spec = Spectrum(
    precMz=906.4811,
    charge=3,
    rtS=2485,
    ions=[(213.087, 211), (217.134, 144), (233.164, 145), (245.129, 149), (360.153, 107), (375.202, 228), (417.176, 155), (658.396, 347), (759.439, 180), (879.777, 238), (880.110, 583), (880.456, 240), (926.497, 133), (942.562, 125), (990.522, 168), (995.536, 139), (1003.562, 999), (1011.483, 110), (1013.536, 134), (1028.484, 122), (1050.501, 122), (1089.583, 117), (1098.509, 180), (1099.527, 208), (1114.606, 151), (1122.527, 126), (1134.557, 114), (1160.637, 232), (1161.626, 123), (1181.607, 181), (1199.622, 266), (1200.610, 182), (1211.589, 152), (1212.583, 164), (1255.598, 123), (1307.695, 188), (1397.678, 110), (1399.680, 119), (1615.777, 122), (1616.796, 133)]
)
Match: LVSQLHFTSWPDFGVPFTPIGMLK (0.90)
Modifications: none
Formula: C131H193N29O32S
Theoretical neutral mass: 2716.4087 Da
Precursor error: +4.7 ppm
Bond coverage: 7 of 23
From protein: Receptor-type tyrosine-protein phosphatase epsilon (PTPRE, P23469)
Residues: 292-315
Observed mass: 2716.421 Da
Stretches of unproven order: L1-T8, P11-G14, P16-F17, P19-K24
Peak assignments: internal-PDF 360.153; internal-PDFG 417.176; y6 658.396; y7 759.439; b8 926.497; b9-H2O 995.536; y9 1003.562; b9 1013.536; b10-H2O 1181.607; b10 1199.622; y21-H2O^2 1200.610; b14 1615.777

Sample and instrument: The sample was sourced from Homo sapiens. Cleavage enzyme: trypsin. Fragmentation by HCD.